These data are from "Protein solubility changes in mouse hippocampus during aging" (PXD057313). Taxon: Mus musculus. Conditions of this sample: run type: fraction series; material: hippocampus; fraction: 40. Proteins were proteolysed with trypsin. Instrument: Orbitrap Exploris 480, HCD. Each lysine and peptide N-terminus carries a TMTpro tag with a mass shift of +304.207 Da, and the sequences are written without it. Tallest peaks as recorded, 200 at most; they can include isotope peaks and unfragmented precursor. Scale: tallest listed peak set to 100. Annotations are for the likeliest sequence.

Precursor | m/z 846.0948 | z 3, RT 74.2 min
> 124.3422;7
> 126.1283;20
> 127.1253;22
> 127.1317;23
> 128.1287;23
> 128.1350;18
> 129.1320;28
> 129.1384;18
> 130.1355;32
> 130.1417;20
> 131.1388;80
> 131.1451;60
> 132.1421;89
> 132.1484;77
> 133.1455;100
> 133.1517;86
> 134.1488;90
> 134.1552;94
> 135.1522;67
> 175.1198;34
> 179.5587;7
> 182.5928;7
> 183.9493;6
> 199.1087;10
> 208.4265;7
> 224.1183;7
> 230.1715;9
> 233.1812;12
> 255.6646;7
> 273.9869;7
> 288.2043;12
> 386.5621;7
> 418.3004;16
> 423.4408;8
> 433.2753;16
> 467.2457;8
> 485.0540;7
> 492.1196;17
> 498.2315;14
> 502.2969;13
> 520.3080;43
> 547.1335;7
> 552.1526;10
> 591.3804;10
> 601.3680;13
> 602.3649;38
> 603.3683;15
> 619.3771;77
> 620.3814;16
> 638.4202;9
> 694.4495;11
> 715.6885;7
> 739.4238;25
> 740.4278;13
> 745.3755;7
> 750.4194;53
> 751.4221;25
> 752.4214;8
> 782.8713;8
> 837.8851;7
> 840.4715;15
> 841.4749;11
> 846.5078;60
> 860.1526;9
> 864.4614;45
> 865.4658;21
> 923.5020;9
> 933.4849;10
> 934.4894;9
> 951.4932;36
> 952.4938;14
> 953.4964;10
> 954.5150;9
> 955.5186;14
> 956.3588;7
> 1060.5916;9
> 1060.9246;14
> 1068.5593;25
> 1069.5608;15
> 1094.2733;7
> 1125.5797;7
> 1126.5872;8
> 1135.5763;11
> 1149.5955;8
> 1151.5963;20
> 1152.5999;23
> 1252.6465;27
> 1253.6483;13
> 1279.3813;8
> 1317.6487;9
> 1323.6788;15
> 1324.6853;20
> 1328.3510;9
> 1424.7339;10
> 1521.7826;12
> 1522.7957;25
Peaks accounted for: [(175.1198, "y1 +R"), (288.2043, "y2 +L"), (602.3649, "y5 +SNI"), (739.4238, "y6 +H"), (840.4715, "y7 +T"), (954.5150, "y8 +N"), (1068.5593, "y9 +N"), (433.2753, "b1 +Q"), (520.3080, "b2 +S"), (619.3771, "b3 +V"), (750.4194, "b4 +M"), (864.4614, "b5 +N"), (951.4932, "b6 +S"), (1149.5955, "b8 +PT"), (1151.5963, "y10-CH4SO"), (1252.6465, "y11-CH4SO"), (1323.6788, "y12-CH4SO"), (1424.7339, "y13-CH4SO"), (1521.7826, "y14-CH4SO"), (502.2969, "b2-H2O"), (601.3680, "b3-H2O"), (933.4849, "b6-H2O"), (591.3804, "a3"), (923.5020, "a6"), (199.1087, "int PT"), (126.1283, "reporter ion"), (127.1253, "reporter ion"), (127.1317, "reporter ion"), (128.1287, "reporter ion"), (128.1350, "reporter ion"), (129.1320, "reporter ion"), (129.1384, "reporter ion"), (130.1355, "reporter ion"), (130.1417, "reporter ion"), (131.1388, "reporter ion"), (131.1451, "reporter ion"), (132.1421, "reporter ion"), (132.1484, "reporter ion"), (133.1455, "reporter ion"), (133.1517, "reporter ion"), (134.1488, "reporter ion"), (134.1552, "reporter ion"), (135.1522, "reporter ion"), (603.3683, "y5 isotope"), (620.3814, "b3 isotope"), (740.4278, "y6 isotope"), (751.4221, "b4 isotope"), (752.4214, "b4 2nd isotope"), (841.4749, "y7 isotope"), (865.4658, "b5 isotope"), (934.4894, "b6-H2O isotope"), (952.4938, "b6 isotope"), (953.4964, "b6 2nd isotope"), (1069.5608, "y9 isotope"), (1152.5999, "y10-CH4SO isotope"), (1253.6483, "y11-CH4SO isotope"), (1324.6853, "y12-CH4SO isotope")]
Rank 1: QSVMNSPTATM[Oxidation]NNTHSNILR - firm, 99%
Modified residues: oxidation on M11; Formula: C97[13C]7H175N31[15N]2O36S2; Theoretical neutral mass: 2535.2494 Da; Precursor mass error: +5.2 ppm; Intensity explained: 81%; Bond coverage: 14 of 19; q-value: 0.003; From protein: Glutamate receptor ionotropic, NMDA 2B (Grin2b, Q01097); Residues: 881-900; Measured neutral mass: 2535.263 Da